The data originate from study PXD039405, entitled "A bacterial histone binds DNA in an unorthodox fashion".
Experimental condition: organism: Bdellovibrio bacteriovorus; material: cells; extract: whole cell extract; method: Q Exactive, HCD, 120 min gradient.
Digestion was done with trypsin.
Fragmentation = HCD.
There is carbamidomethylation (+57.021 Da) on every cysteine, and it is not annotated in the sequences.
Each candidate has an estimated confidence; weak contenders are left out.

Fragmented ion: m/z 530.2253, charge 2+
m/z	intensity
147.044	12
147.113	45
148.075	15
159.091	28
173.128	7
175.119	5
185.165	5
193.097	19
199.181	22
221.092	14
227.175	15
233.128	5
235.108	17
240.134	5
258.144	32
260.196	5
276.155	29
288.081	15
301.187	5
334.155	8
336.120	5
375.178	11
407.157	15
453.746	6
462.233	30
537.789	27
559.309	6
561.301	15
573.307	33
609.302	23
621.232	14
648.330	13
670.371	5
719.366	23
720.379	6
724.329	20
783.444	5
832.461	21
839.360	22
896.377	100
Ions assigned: 147.113 is y1; 276.155 is y2; 462.233 is y3; 609.302 is y4; 724.329 is y5; 839.360 is y6; 896.377 is y7; 221.092 is b2; 336.120 is b3; 258.144 is y2-H2O; 193.097 is a2; 288.081 is GDD internal; 334.155 is FW internal; 159.091 is imm(W)
Candidate: YGDDFWEK - almost certain
Modifications: none; Molecular formula: C50H62N10O16; Theoretical neutral mass: 1058.4345 Da; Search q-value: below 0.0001; From protein: Uncharacterized protein (B9G79_11535, A0A1Z3N9L0); Residues: 236-243; Taxon: Bdellovibrio bacteriovorus